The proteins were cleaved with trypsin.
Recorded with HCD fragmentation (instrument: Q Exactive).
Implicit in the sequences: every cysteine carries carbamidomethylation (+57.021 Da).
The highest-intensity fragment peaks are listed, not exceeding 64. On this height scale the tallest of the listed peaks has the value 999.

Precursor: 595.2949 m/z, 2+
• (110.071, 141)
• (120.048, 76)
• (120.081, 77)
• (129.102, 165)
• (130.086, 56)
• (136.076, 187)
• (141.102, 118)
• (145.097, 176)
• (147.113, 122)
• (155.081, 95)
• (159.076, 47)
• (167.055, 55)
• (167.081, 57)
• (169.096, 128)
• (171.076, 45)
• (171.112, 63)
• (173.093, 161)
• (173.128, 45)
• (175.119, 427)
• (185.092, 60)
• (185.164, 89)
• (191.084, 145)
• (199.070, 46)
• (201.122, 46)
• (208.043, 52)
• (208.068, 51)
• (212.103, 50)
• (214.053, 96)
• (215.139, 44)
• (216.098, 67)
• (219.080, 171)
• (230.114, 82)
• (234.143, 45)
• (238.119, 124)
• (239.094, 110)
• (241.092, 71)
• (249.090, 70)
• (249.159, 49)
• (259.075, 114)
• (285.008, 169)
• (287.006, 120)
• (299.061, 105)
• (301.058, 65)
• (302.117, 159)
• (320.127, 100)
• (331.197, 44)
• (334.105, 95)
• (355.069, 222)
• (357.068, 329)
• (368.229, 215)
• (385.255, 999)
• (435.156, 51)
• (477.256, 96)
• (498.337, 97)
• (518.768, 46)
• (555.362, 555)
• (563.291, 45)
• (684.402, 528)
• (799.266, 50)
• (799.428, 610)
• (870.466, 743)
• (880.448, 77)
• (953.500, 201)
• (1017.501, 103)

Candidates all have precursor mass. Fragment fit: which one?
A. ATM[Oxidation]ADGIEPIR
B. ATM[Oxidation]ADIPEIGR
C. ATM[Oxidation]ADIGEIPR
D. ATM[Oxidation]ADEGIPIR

D (ATM[Oxidation]ADEGIPIR). Match counts for b and y ions: 8 for A, 7 for B, 8 for C and 10 for D.

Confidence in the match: high
What each peak is: {"a2+": 145.10, "b2-H2O+": 155.08, "int(GI)": 171.11, "b2+": 173.09, "y1+": 175.12, "int(M[Oxidation]A-CO)": 191.08, "int(M[Oxidation]A)": 219.08, "int(TM[Oxidation])": 249.09, "b3-H2O+": 302.12, "b3+": 320.13, "int(M[Oxidation]AD)": 334.11, "y3-NH3+": 368.23, "y3+": 385.26, "int(TM[Oxidation]AD)": 435.16, "y4+": 498.34, "y5+": 555.36, "y6+": 684.40, "y7+": 799.43, "y8+": 870.47, "y9-CH4SO+": 953.50, "y9+": 1017.50}